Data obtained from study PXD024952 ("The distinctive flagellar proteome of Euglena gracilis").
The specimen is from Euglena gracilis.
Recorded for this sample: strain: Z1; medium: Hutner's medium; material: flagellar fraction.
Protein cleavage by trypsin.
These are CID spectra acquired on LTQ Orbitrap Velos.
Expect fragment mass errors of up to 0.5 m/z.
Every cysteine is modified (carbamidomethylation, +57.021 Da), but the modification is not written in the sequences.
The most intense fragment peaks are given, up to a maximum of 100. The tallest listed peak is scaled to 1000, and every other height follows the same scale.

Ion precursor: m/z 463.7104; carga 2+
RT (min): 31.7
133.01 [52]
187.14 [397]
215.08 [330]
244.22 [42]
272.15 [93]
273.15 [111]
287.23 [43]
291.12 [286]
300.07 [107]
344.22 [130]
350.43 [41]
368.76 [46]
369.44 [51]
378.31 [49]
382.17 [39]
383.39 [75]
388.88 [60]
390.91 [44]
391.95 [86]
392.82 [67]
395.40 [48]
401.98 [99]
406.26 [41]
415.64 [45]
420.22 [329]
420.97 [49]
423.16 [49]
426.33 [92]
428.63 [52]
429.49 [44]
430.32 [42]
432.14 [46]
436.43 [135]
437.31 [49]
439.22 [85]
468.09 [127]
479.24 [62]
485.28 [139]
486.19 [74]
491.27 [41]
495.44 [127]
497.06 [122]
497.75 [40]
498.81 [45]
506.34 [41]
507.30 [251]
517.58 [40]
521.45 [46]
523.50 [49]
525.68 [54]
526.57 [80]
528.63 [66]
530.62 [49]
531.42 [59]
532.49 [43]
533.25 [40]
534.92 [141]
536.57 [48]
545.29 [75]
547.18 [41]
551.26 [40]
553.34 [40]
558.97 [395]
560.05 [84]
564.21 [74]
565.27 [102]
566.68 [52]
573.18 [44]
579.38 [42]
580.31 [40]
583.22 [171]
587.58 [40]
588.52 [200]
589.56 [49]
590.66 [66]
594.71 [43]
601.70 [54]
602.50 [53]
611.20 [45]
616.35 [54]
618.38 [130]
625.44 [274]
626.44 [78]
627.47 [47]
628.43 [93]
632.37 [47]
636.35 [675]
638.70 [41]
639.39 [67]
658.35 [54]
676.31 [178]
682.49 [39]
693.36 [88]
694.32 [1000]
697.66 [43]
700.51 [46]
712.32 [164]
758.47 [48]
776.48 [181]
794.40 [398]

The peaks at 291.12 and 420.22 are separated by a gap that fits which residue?
Difference 129.10, in line with glutamate (E) (residue mass 129.04).

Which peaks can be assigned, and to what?
133.01 y1, 291.12 y3, 420.22 y4, 583.22 y5, 712.32 y6, 215.08 b2, 344.22 b3, 507.30 b4, 636.35 b5, 693.36 b6, 794.40 b7, 273.15 y3-H2O, 565.27 y5-H2O, 618.38 b5-H2O, 776.48 b7-H2O, 187.14 a2

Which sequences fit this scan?
TIEYEGTN
Assignment confidence: 0.99